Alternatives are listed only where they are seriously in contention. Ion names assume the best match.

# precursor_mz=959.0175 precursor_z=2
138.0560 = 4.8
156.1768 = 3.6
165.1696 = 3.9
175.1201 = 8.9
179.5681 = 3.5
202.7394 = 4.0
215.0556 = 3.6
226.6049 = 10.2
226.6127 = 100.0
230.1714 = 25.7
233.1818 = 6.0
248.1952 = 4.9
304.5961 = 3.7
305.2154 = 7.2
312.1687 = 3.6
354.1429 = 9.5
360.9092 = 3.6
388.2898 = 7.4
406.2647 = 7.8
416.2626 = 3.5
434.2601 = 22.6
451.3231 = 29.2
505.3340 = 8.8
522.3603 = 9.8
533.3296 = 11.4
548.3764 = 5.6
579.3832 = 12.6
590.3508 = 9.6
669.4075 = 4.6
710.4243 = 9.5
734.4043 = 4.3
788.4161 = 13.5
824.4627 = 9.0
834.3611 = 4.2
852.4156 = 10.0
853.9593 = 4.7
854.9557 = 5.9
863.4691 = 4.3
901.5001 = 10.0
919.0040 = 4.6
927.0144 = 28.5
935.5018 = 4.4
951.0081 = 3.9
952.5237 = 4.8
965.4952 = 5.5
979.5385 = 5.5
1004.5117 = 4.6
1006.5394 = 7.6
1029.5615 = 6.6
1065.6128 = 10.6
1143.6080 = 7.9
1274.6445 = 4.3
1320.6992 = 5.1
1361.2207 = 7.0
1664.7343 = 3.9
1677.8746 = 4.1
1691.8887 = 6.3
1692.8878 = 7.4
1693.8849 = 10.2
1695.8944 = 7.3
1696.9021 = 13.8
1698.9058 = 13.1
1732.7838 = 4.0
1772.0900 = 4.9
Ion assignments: 451.3231 is y1 +K(tmtpro) | 522.3603 is y2 +A | 579.3832 is y3 +G | 710.4243 is y4 +M | 824.4627 is y5 +N | 952.5237 is y6 +Q | 1065.6128 is y7 +L | 434.2601 is b1 +(tmtpro)-E | 533.3296 is b2 +V | 590.3508 is b3 +G | 852.4156 is b5 +M(ox)D | 965.4952 is b6 +L | 935.5018 is y6-17 | 1320.6992 is y10-64 | 788.4161 is b5-64 | 901.5001 is b6-64 | 1029.5615 is b7-64 | 1143.6080 is b8-64 | 1274.6445 is b9-64 | 406.2647 is a1 | 505.3340 is a2 | 927.0144 is precursor-64^2+ | 305.2154 is cleaved tag
Possible identities: {"(tmtpro)-EVGM(ox)DLQNMGAK(tmtpro)": "very high"}
Mods: a TMTpro tag on the N-terminus, oxidation on M4 and a TMTpro tag on K12 | Precursor mass error: +11.0 ppm | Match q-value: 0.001 | Organism: Mus musculus | Neutral mass: 1916.020 Da

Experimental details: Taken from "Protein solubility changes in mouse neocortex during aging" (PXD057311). This one is from Mus musculus. Experimental condition: run type: fraction series; material: neocortex; fraction: basic pH fraction 64. Enzyme used for proteolysis: trypsin. Which instrument and fragmentation? Orbitrap Exploris 480 and HCD.